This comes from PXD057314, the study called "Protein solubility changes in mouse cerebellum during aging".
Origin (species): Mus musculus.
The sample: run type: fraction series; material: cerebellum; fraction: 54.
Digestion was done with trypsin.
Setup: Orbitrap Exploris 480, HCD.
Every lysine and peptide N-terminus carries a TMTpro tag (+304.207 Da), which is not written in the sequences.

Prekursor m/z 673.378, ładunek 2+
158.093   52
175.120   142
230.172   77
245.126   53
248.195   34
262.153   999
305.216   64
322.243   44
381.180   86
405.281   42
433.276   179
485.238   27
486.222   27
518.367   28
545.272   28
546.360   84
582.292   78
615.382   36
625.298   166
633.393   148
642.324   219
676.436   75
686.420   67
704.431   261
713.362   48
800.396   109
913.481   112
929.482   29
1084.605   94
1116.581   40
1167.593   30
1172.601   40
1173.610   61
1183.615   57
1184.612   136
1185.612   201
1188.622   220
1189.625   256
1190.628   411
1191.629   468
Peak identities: 158.09: y1-NH3, 175.12: y1, 245.13: y2-NH3, 262.15: y2, 305.22: intact tag, 381.18: int(PPAD), 405.28: a1, 433.28: b1, 518.37: a2, 545.27: y5, 546.36: b2, 615.38: b3-H2O, 625.30: y6-NH3, 633.39: b3, 642.32: y6, 676.44: a4, 686.42: b4-H2O, 704.43: b4, 713.36: y7, 800.40: y8, 913.48: y9, 1084.61: b8
Call: QLSAPPADSR
Chance of being right: 99%
Calculated monoisotopic mass: 1344.7322 Da; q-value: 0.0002; From protein: Cysteine--tRNA ligase, cytoplasmic (Cars1, Q9ER72); Organism: Mus musculus